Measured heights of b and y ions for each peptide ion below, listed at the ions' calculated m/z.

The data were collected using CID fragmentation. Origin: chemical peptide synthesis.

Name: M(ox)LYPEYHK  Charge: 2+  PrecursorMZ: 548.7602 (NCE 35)
  261.127 29 <b2>
  284.172 2 <y2>
  337.169 1 <y5(2+)>
  418.701 7 <y6(2+)>
  424.190 57 <b3>
  447.235 7 <y3>
  475.243 2 <y7(2+)>
  475.707 2 <b7(2+)>
  521.243 12 <b4>
  576.278 3 <y4>
  650.285 3 <b5>
  673.330 100 <y5>
  813.349 2 <b6>
  836.394 55 <y6>
  949.478 5 <y7>
  950.408 8 <b7>

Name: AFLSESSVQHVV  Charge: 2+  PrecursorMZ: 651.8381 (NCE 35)
  217.155 4 <y2>
  219.113 14 <b2>
  332.197 17 <b3>
  354.214 18 <y3>
  378.206 1 <y7(2+)>
  419.229 9 <b4>
  442.727 1 <y8(2+)>
  482.272 28 <y4>
  486.243 4 <y9(2+)>
  542.785 48 <y10(2+)>
  543.764 61 <b10(2+)>
  548.271 19 <b5>
  581.341 29 <y5>
  593.299 100 <b11(2+)>
  616.320 6 <y11(2+)>
  635.304 16 <b6>
  668.373 25 <y6>
  722.336 10 <b7>
  755.405 65 <y7>
  821.404 13 <b8>
  884.447 29 <y8>
  949.463 16 <b9>
  971.479 72 <y9>
  1084.563 22 <y10>
  1086.521 22 <b10>
  1185.590 3 <b11>
  1231.632 1 <y11>

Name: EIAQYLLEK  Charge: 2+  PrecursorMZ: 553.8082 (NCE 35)
  243.134 36 <b2>
  276.155 7 <y2>
  314.171 21 <b3>
  333.197 1 <y5(2+)>
  389.239 7 <y3>
  397.226 26 <y6(2+)>
  432.745 57 <y7(2+)>
  442.230 2 <b4>
  489.287 18 <y8(2+)>
  502.324 12 <y4>
  605.293 3 <b5>
  665.387 8 <y5>
  718.377 3 <b6>
  793.445 61 <y6>
  831.461 7 <b7>
  864.483 100 <y7>
  960.504 9 <b8>
  977.567 4 <y8>

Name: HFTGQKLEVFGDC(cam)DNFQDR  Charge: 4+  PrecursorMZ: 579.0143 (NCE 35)
  175.119 6 <y1>
  222.106 1 <b4(2+)>
  271.485 2 <b7(3+)>
  283.140 6 <y4(2+)>
  285.135 3 <b2>
  286.135 2 <b5(2+)>
  290.146 23 <y2>
  314.500 3 <b8(3+)>
  340.162 9 <y5(2+)>
  347.522 2 <b9(3+)>
  350.182 4 <b6(2+)>
  386.182 4 <b3>
  396.545 5 <b10(3+)>
  397.675 8 <y6(2+)>
  406.724 10 <b7(2+)>
  415.552 3 <b11(3+)>
  418.204 70 <y3>
  443.204 6 <b4>
  453.895 17 <b12(3+)>
  471.246 36 <b8(2+)>
  477.690 20 <y7(2+)>
  507.238 19 <b13(3+)>
  520.780 81 <b9(2+)>
  535.204 8 <y8(2+)>
  545.580 17 <b14(3+)>
  565.273 100 <y4>
  571.262 23 <b5>
  581.598 1 <y14(3+)>
  583.595 4 <b15(3+)>
  594.314 47 <b10(2+)>
  622.825 36 <b11(2+)>
  624.284 15 <y15(3+)>
  637.249 8 <y10(2+)>
  643.292 4 <y16(3+)>
  675.304 8 <b17(3+)>
  676.974 5 <y17(3+)>
  679.316 25 <y5>
  680.338 91 <b12(2+)>
  686.783 8 <y11(2+)>
  699.357 8 <b6>
  713.646 5 <b18(3+)>
  751.304 10 <y12(2+)>
  760.354 39 <b13(2+)>
  794.343 28 <y6>
  812.441 12 <b7>
  817.867 23 <b14(2+)>
  871.894 2 <y14(2+)>
  935.923 1 <y15(2+)>
  941.484 2 <b8>
  948.423 6 <b16(2+)>
  954.373 2 <y7>
  964.434 1 <y16(2+)>
  1014.958 1 <y17(2+)>
  1040.552 1 <b9>
  1069.400 1 <y8>
  1069.965 1 <b18(2+)>
  1126.422 1 <y9>
  1359.669 1 <b12>

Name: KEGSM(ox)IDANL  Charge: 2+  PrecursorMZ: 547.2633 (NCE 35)
  246.145 27 <y2>
  258.145 3 <b2>
  275.121 1 <b5(2+)>
  315.166 3 <b3>
  317.182 9 <y3>
  331.663 1 <b6(2+)>
  389.176 6 <b7(2+)>
  402.198 7 <b4>
  424.695 11 <b8(2+)>
  432.209 27 <y4>
  481.716 100 <b9(2+)>
  545.293 1 <y5>
  549.234 3 <b5>
  662.318 73 <b6>
  692.328 3 <y6>
  777.345 44 <b7>
  779.360 3 <y7>
  836.382 9 <y8>
  848.382 79 <b8>
  962.425 45 <b9>
  965.424 5 <y9>

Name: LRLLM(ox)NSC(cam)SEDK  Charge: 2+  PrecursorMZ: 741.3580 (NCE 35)
  262.140 34 <y2>
  270.192 10 <b2>
  363.142 2 <y6(2+)>
  379.223 5 <b6(2+)>
  383.277 10 <b3>
  391.182 6 <y3>
  420.164 1 <y7(2+)>
  422.739 4 <b7(2+)>
  478.214 18 <y4>
  496.361 27 <b4>
  502.754 1 <b8(2+)>
  546.270 2 <b9(2+)>
  550.223 2 <y9(2+)>
  606.765 2 <y10(2+)>
  610.792 6 <b10(2+)>
  638.245 18 <y5>
  643.396 26 <b5>
  668.305 19 <b11(2+)>
  725.277 47 <y6>
  757.439 18 <b6>
  839.320 19 <y7>
  844.471 15 <b7>
  986.355 12 <y8>
  1004.502 23 <b8>
  1091.534 21 <b9>
  1099.439 5 <y9>
  1212.524 20 <y10>
  1220.576 100 <b10>
  1335.603 80 <b11>

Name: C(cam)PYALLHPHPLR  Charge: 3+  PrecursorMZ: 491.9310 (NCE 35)
  175.119 8 <y1>
  193.132 1 <y3(2+)>
  258.091 10 <b2>
  288.203 1 <y2>
  310.187 88 <y5(2+)>
  378.717 35 <y6(2+)>
  385.256 43 <y3>
  421.154 18 <b3>
  428.213 27 <b7(2+)>
  435.259 46 <y7(2+)>
  476.739 16 <b8(2+)>
  491.801 5 <y8(2+)>
  492.191 1 <b4>
  522.315 15 <y4>
  527.319 84 <y9(2+)>
  545.269 9 <b9(2+)>
  605.275 7 <b5>
  608.851 100 <y10(2+)>
  619.367 86 <y5>
  650.337 23 <b11(2+)>
  657.378 48 <y11(2+)>
  718.359 16 <b6>
  756.426 9 <y6>
  855.418 23 <b7>
  869.510 6 <y7>
  952.471 1 <b8>
  982.594 1 <y8>